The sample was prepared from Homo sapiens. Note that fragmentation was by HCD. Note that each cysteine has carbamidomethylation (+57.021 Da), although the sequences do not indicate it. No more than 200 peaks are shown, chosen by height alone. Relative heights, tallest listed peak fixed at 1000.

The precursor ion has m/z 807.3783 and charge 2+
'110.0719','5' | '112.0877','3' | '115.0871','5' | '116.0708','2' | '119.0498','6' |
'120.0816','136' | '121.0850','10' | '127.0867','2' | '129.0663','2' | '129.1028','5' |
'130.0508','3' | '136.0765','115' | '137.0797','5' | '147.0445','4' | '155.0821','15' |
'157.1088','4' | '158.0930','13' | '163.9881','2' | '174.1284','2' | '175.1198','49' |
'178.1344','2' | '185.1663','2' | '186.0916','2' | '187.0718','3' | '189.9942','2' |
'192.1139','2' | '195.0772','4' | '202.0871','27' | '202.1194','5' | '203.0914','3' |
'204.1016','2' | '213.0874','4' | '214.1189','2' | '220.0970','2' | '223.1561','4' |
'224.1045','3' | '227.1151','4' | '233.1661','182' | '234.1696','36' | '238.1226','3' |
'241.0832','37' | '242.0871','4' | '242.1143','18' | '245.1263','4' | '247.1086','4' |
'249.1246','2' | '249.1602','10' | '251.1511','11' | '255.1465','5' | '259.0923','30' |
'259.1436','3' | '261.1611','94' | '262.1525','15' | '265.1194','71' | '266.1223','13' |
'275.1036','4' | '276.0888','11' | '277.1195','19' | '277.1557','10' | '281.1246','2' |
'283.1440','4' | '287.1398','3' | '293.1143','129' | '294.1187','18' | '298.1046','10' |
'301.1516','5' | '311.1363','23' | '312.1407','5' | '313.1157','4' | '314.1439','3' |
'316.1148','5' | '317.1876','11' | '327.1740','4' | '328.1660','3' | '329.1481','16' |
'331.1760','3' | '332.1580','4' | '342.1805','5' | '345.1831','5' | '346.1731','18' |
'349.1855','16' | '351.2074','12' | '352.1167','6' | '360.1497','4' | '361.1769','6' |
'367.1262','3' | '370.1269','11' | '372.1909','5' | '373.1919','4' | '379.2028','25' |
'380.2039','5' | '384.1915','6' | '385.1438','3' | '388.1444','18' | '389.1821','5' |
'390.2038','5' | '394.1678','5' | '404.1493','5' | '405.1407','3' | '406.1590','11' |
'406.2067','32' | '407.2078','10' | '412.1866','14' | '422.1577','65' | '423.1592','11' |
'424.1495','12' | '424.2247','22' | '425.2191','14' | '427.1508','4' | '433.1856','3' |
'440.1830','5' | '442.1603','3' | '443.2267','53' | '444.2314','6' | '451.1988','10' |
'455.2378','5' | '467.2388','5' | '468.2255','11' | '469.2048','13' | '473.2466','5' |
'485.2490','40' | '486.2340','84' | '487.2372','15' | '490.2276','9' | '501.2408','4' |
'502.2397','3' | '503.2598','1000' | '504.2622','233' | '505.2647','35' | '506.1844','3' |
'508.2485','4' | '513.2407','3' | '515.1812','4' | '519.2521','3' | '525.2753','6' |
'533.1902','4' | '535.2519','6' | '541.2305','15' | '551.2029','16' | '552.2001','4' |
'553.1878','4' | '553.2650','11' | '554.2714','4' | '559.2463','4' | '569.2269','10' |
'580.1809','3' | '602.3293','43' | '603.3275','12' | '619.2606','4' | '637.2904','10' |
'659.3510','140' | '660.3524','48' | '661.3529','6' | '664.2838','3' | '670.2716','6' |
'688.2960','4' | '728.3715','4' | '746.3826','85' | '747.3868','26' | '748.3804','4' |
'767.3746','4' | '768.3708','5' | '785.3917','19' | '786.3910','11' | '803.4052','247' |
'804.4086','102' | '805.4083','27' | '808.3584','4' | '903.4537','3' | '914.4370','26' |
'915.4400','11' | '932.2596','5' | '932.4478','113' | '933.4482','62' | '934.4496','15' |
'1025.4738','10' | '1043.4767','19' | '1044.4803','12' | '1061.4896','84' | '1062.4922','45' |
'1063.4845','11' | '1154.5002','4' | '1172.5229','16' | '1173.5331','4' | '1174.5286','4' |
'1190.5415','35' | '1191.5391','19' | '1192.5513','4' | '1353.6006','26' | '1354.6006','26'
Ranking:
  FIYEEEGSGVPGSSR (confidence 99%)
Modifications: none | Molecular formula: C70H104N18O26 | Precursor mass error: +3.2 ppm | Protein: Raftlin-2 (RFTN2, Q52LD8) | Location: 321-335 | Protein's organism: Homo sapiens | Precursor neutral mass: 1612.742 Da | Order not shown by the fragments: F1-I2
Labelled peaks: immonium R-NH3 (112.0877); immonium F (120.0816); immonium F M+1 (121.0850); PG-CO internal (127.0867); immonium Y (136.0765); immonium Y M+1 (137.0797); PG internal (155.0821); y_1-H2O (157.1088); y_1-NH3 (158.0930); y_1 (175.1198); EG internal (187.0718); PGS-H2O internal (224.1045); a_2 (233.1661); a_2 M+1 (234.1696); EE-H2O internal (241.0832); EE-H2O internal M+1 (242.0871); PGS internal (242.1143); y_2-NH3 (245.1263); IY-CO internal (249.1602); EE internal (259.0923); b_2 (261.1611); y_2 (262.1525); YE-CO internal (265.1194); YE-CO internal M+1 (266.1223); YE-H2O internal (275.1036); IY internal (277.1557); YE internal (293.1143); YE internal M+1 (294.1187); EEG-H2O internal (298.1046); GSGV internal (301.1516); EEG internal (316.1148); PGSS internal (329.1481); y_3-H2O (331.1760); y_3-NH3 (332.1580); y_3 (349.1855); y_4-NH3 (389.1821); YEE-H2O internal (404.1493); y_4 (406.2067); y_4 M+1 (407.2078); YEE internal (422.1577); YEE internal M+1 (423.1592); b_3 (424.2247); y_5-H2O (485.2490); y_5-NH3 (486.2340); y_5-NH3 M+1 (487.2372); y_5 (503.2598); y_5 M+1 (504.2622); y_5 M+2 (505.2647); a_4 (525.2753); YEEE internal (551.2029); b_4 (553.2650); b_4 M+1 (554.2714); y_6 (602.3293); y_6 M+1 (603.3275); y_7 (659.3510); y_7 M+1 (660.3524); y_7 M+2 (661.3529); y_8-H2O (728.3715); y_8 (746.3826); y_8 M+1 (747.3868); y_9-H2O (785.3917); y_9-H2O M+1 (786.3910); y_9 (803.4052); y_9 M+1 (804.4086); y_9 M+2 (805.4083); y_10-H2O (914.4370); y_10-H2O M+1 (915.4400); y_10 (932.4478); y_10 M+1 (933.4482); y_10 M+2 (934.4496); y_11-H2O (1043.4767); y_11-H2O M+1 (1044.4803); y_11 (1061.4896); y_11 M+1 (1062.4922); y_12-H2O (1172.5229); y_12-H2O M+1 (1173.5331); y_12-H2O M+2 (1174.5286); y_12 (1190.5415); y_12 M+1 (1191.5391); y_12 M+2 (1192.5513); y_13 (1353.6006); y_13 M+1 (1354.6006)